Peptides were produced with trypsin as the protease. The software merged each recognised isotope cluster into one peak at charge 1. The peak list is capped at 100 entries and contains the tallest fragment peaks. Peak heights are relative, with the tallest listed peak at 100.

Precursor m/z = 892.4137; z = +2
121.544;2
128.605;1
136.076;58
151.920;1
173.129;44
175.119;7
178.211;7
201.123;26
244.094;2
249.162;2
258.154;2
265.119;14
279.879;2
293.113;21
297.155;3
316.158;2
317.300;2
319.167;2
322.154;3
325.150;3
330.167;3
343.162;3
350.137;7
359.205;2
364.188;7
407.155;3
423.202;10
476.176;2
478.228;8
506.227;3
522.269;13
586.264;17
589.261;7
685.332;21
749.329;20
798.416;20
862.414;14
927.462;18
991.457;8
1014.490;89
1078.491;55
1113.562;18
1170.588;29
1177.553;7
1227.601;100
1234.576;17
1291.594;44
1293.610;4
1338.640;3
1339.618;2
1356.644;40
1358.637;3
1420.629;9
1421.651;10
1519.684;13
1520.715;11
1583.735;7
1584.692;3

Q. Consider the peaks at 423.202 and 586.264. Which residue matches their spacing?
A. The spacing comes out at 163.062. That corresponds to tyrosine (Y), residue mass 163.063.

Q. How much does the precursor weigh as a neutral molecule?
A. 1782.813 Da, from (m/z − 1.00728) × 2.

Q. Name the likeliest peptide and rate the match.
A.
- SIYEGGVSELYYTM(ox)R, almost certain

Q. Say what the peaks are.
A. 136.076 [imm(Y)] | 173.129 [a2] | 175.119 [y1] | 201.123 [b2] | 244.094 [internal EGG] | 258.154 [y2-CH4SO] | 265.119 [internal YT] | 293.113 [internal YE] | 322.154 [y2] | 330.167 [internal SEL] | 343.162 [internal EGGV] | 350.137 [internal YEG] | 359.205 [y3-CH4SO] | 364.188 [b3] | 407.155 [internal YEGG] | 423.202 [y3] | 522.269 [y4-CH4SO] | 586.264 [y4] | 589.261 [b6-H2O] | 685.332 [y5-CH4SO] | 749.329 [y5] | 798.416 [y6-CH4SO] | 862.414 [y6] | 927.462 [y7-CH4SO] | 991.457 [y7] | 1014.490 [y8-CH4SO] | 1078.491 [y8] | 1113.562 [y9-CH4SO] | 1177.553 [y9] | 1227.601 [y11-CH4SO] | 1234.576 [y10] | 1291.594 [y11] | 1356.644 [y12-CH4SO] | 1420.629 [y12]

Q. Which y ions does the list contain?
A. y1, y2, y3, y4, y5, y6, y7, y8, y9, y10, y11 and y12.

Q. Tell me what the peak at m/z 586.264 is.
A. The identity of the m/z 586.264 peak is y4: the last 4 residues (YTMR), charge 1+.